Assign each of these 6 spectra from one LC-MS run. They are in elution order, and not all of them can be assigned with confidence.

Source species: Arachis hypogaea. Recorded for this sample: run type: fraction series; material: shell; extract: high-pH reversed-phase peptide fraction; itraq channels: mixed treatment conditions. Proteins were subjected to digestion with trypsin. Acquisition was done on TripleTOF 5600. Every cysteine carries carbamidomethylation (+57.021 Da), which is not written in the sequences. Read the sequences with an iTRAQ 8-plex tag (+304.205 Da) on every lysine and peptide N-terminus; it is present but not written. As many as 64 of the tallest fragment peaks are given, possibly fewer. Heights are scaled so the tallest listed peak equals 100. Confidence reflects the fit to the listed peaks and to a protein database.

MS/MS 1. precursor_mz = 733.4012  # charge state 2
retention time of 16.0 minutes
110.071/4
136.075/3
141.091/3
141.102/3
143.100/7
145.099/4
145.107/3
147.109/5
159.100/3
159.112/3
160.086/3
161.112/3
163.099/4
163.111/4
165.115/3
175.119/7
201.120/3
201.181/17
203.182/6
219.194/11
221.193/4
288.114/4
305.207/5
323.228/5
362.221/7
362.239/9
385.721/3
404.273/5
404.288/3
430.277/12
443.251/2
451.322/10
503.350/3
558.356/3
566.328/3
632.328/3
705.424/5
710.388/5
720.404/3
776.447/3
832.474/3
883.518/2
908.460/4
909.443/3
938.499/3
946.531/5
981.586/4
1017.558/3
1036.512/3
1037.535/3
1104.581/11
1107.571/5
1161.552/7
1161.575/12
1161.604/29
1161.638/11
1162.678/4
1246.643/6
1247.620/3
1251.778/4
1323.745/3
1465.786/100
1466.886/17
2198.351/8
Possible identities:
  GPVFESN[Deamidated]AIAR (prob. 75%)
Peak labels:
mz,ion
175.12,y1
430.28,y4
632.33,y6
908.46,y8
1104.58,y10
362.24,b1
558.36,b3
705.42,b4
1036.51,b7
1107.57,b8

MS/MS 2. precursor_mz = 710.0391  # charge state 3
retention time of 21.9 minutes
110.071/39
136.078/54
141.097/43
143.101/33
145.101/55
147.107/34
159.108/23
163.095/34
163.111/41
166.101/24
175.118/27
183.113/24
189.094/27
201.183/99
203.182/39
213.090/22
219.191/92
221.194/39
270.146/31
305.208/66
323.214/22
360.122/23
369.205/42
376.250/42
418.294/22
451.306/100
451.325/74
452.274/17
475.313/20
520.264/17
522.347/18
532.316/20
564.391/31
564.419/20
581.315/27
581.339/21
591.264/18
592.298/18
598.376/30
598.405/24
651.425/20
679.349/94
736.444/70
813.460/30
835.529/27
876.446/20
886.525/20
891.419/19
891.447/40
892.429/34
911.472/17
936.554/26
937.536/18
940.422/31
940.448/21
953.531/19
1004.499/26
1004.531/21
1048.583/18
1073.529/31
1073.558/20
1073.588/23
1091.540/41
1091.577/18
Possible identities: unknown

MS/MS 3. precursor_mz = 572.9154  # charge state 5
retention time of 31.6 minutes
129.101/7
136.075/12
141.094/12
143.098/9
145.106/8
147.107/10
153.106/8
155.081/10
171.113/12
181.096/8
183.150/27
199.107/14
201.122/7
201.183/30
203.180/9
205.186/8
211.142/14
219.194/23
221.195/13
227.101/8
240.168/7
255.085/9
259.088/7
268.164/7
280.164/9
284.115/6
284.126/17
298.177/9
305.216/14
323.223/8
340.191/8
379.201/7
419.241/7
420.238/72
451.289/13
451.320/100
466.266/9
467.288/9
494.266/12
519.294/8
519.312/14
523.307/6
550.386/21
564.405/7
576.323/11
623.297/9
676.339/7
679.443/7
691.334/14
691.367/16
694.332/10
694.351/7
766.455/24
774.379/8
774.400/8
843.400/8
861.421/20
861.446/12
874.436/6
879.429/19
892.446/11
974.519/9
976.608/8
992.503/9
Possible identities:
  DVGDTSLPEGPIEAPTPLSEVK picked at isotope +1 (prob. 90%)
Peak labels:
mz,ion
451.32,y1
550.39,y2
766.46,y4
976.61,y6
420.24,b1
519.31,b2
576.32,b3
691.37,b4
879.43,b6
992.50,b7
774.40,b5-H2O
861.42,b6-H2O
974.52,b7-H2O
268.16,internal GPI
280.16,internal SLP-H2O
284.13,internal PEG
298.18,internal SLP

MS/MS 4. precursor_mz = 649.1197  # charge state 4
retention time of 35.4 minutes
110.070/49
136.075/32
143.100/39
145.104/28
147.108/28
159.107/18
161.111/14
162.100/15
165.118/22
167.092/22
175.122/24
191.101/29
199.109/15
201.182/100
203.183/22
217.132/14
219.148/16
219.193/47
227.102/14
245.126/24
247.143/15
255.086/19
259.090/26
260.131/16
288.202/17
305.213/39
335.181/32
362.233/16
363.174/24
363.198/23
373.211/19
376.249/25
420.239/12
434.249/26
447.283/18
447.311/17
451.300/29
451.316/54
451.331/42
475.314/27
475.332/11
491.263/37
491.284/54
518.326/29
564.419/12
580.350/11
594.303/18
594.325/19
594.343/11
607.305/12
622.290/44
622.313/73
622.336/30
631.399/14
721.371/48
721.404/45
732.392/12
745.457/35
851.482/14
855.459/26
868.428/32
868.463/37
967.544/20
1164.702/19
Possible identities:
  EGMVFVVPAGHPFLVGAEK picked at isotope +1 (prob. 75%)
Peak labels:
mz,ion
451.32,y1
580.35,y2
1164.70,y8
434.25,b1
491.28,b2
622.31,b3
868.46,b5
594.33,a3
110.07,imm. H
305.21,cleaved tag

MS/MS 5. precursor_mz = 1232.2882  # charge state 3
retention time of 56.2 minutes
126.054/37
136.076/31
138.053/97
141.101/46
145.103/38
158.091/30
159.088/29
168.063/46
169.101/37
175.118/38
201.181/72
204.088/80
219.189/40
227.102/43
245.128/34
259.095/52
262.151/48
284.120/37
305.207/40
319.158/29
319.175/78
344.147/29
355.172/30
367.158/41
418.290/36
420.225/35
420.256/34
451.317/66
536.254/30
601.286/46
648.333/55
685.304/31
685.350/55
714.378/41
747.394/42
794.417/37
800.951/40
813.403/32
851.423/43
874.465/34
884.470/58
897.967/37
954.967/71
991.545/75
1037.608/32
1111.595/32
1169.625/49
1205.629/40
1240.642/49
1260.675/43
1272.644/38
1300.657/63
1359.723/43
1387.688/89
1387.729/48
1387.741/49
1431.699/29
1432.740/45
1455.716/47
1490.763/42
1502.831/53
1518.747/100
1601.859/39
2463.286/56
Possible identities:
  DKGEMMSMIYNWPAPEVDMIVLTDGSR picked at isotope +1 (prob. 90%)
Peak labels:
mz,ion
175.12,y1
262.15,y2
319.18,y3
648.33,y6
747.39,y7
1205.63,y11
1431.70,y13
1169.63,b5
1387.73,b7
1518.75,b8
897.97,b10^2
954.97,b11^2
158.09,y1-NH3
245.13,y2-NH3
685.35,b7-H2O^2
1359.72,a7
1490.76,a8
344.15,internal EVD
136.08,imm. Y

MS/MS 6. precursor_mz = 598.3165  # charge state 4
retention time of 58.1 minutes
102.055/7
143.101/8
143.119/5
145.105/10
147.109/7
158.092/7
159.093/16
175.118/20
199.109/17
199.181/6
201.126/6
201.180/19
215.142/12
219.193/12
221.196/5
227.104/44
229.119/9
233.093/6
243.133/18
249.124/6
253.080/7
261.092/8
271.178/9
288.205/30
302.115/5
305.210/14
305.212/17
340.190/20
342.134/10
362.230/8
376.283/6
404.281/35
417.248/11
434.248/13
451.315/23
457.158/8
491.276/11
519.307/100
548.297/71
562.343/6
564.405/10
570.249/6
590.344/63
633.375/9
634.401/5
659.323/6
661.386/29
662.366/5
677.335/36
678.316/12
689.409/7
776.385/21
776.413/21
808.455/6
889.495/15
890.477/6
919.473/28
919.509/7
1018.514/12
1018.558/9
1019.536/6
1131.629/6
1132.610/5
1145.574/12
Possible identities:
  VDAVDDPELLELVEMELR picked at isotope +1 (prob. 99%)
Peak labels:
mz,ion
175.12,y1
288.21,y2
417.25,y3
677.34,y5
776.39,y6
889.50,y7
1018.51,y8
1131.63,y9
404.28,b1
519.31,b2
590.34,b3
689.41,b4
919.47,b6
1145.57,b8
158.09,y1-NH3
271.18,y2-NH3
659.32,y5-H2O
376.28,a1
562.34,a3
199.11,internal PE-CO
215.14,internal EL-CO
227.10,internal PE
229.12,internal VE
243.13,internal EL
261.09,internal EM
340.19,internal PEL
457.16,internal DDPE
102.06,imm. E
305.21,cleaved tag